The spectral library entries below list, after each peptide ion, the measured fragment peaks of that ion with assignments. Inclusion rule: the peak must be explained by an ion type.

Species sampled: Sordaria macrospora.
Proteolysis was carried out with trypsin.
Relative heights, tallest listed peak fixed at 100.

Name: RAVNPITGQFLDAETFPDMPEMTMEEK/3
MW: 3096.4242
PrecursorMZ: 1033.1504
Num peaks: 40
213.087 16 internal PD
221.128 2 b4^2+
227.103 3 internal PE
258.145 3 y2-H2O
276.156 2 y2
287.135 3 internal TGQ
327.214 5 b3
344.126 6 internal PDM
376.186 4 internal FLD
376.724 2 b7^2+
387.188 3 y3-H2O
405.197 2 y3
441.256 21 b4
459.189 2 internal PEMT
536.237 5 y4
623.397 4 a6
637.287 9 y5
651.393 24 b6
752.442 17 b7
768.325 10 y6
798.914 4 b15-NH3^2+
809.457 5 b8
872.447 7 b16-NH3^2+
897.364 2 y7
937.521 29 b9
994.419 49 y8
1084.591 33 b10
1125.460 17 y9
1197.672 14 b11
1240.496 5 y10
1294.687 2 b12-H2O
1312.702 35 b12
1319.525 4 y11-H2O
1337.539 100 y11
1383.720 9 b13
1484.599 16 y12
1512.790 9 b14
1585.639 4 y13
1596.816 6 b15-NH3
1760.920 6 b16
P(correct): 99%

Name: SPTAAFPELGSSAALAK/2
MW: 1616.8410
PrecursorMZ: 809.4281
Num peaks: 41
120.081 3 imm. F
129.102 3 y1-H2O
147.113 3 y1
157.097 5 a2
173.091 2 internal TA
181.097 2 internal PT-H2O
185.092 5 b2
199.108 4 internal PT
218.149 3 y2
227.102 2 internal PE
252.134 3 internal PTA-H2O
268.129 8 b3-H2O
270.143 3 internal PTA
286.140 5 b3
329.181 2 a4
331.236 2 y3
339.166 9 b4-H2O
340.186 2 internal PEL
357.177 9 b4
400.219 6 a5
402.270 3 y4
410.202 13 b5-H2O
428.214 26 b5
487.254 7 internal FPEL
522.290 5 y11^2+
547.290 8 a6
557.273 13 b6-H2O
560.340 2 y6
575.284 9 b6
595.824 2 y12^2+
647.374 3 y7
704.392 10 y8
800.421 3 p-H2O^2+
817.479 8 y9
946.523 4 y10
1025.569 3 y11-H2O
1043.573 100 y11
1190.633 32 y12
1261.675 15 y13
1332.726 6 y14
1433.753 4 y15
P(correct): 99%

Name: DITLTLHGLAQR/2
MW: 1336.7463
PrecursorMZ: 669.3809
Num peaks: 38
110.070 8 imm. H
175.119 12 y1
187.144 14 internal IT-CO
197.129 5 internal IT-H2O
201.123 63 a2
215.138 12 internal IT
229.118 37 b2
251.151 2 internal LH
298.177 12 internal TLT-H2O
308.171 2 internal LHG
312.154 38 b3-H2O
316.187 8 internal TLT
330.165 44 b3
341.193 26 y6^2+
374.215 11 y3
397.734 8 y7^2+
425.238 14 b4-H2O
439.255 2 y8-H2O^2+
443.249 6 b4
448.261 17 y8^2+
487.299 8 y4
504.799 13 y9^2+
526.289 22 b5-H2O
544.319 83 y5
546.320 6 y10-H2O^2+
555.324 34 y10^2+
611.867 3 y11^2+
639.371 5 b6-H2O
660.372 11 p-H2O^2+
664.349 4 y6-NH3
681.379 100 y6
794.460 63 y7
851.461 5 b8
878.491 2 y8-NH3
895.510 98 y8
1008.595 41 y9
1092.608 2 y10-NH3
1109.637 39 y10
P(correct): 99%

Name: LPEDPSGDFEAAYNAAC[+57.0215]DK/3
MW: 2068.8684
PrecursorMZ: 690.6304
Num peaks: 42
147.113 7 y1
186.087 4 internal NA
207.113 8 internal AY-CO
227.103 2 internal PE
235.108 7 internal AY
244.130 2 y2-H2O
257.125 3 internal NAA
262.138 12 y2
276.064 5 internal C[+57.0215]D
278.113 11 internal YN
340.185 2 b3
342.128 16 internal PED
349.151 8 internal AYN
357.140 12 internal DPSG
404.159 4 y3-H2O
405.142 3 y3-NH3
420.187 2 internal AAYN
422.170 44 y3
455.213 15 b4
493.207 47 y4
504.208 3 internal PSGDF
564.244 55 y5
633.254 13 internal PSGDFE
639.296 4 b6
661.260 13 y6-NH3
678.288 89 y6
696.319 3 b7
793.338 4 b8-H2O
811.346 100 b8
824.318 7 y7-NH3
841.352 96 y7
895.361 6 y8-NH3
912.389 52 y8
940.401 2 b9-H2O
958.412 47 b9
983.428 39 y9
1069.433 6 b10-H2O
1087.451 65 b10
1112.462 4 y10
1158.494 17 b11
1211.510 4 b12-H2O
1229.519 14 b12
P(correct): 98%

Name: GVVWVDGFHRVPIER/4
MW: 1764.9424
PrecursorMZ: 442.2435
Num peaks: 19
129.102 100 a2
157.097 23 b2
159.092 32 imm. W
175.119 33 y1
183.149 2 internal PI-CO
211.144 5 internal PI
256.166 3 b3
286.154 16 y2-H2O
514.299 22 y4
752.438 3 y6-NH3
906.533 6 y7
1053.601 5 y8
1093.588 4 y9-NH3
1110.615 91 y9
1208.616 7 y10-NH3
1225.641 76 y10
1307.694 9 y11-NH3
1324.709 93 y11
1493.764 28 y12-NH3
P(correct): 99%

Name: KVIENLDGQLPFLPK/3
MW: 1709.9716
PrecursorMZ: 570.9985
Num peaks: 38
120.079 9 imm. F
129.102 22 y1-H2O
130.086 2 y1-NH3
147.113 8 y1
186.088 9 internal GQ
211.146 4 b2-NH3
217.134 11 internal PF-CO
226.155 11 y2-H2O
228.135 4 internal NL
229.119 3 internal LD
244.165 67 y2
245.128 30 internal PF
284.162 13 b5-NH3^2+
301.114 3 internal DGQ
301.189 11 y5^2+
323.245 3 b3-H2O
341.254 12 b3
357.176 5 internal IEN
357.250 13 y3
358.212 22 internal LPF
470.300 10 b4
472.207 2 internal ENLD
504.318 9 y4
567.313 27 b5-NH3
584.337 14 b5
601.371 100 y5
680.403 5 b6-NH3
697.425 13 b6
714.452 26 y6
812.450 22 b7
869.469 7 b8
882.513 3 y8-NH3
979.516 17 b9-H2O
980.505 7 b9-NH3
997.534 40 b9
1014.561 8 y9
1092.595 2 b10-H2O
1110.605 6 b10
P(correct): 99%